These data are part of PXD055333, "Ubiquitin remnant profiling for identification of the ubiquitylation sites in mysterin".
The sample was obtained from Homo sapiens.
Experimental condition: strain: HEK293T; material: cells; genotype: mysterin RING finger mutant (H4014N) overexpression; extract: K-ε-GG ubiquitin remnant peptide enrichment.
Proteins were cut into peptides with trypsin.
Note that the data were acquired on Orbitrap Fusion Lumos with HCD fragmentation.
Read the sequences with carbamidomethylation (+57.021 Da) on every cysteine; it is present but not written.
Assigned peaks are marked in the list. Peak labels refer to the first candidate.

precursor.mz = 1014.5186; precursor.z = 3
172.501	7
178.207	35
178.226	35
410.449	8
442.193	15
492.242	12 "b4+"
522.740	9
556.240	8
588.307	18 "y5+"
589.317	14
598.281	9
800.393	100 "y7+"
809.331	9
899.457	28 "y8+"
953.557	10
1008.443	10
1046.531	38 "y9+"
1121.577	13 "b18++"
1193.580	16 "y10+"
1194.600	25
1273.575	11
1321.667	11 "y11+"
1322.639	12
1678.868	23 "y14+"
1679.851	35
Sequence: LSQYLDSSQVK(+114.04)PLFQFFVPDALNDR
Match probability: 0.90
Alternatives: nothing close
Elemental formula: C139H209N35O42
Monoisotopic mass: 3040.5294 Da
Precursor mass error: +1.5 ppm
Bond coverage: 8 of 24
Protein: Stalled ribosome sensor GCN1 (GCN1, Q92616)
Protein positions: 1244-1268
Species: Homo sapiens
Measured neutral mass: 3040.534 Da
Order not shown by the fragments: L1-Y4, L5-K11, P12-F14, P19-D20, A21-R25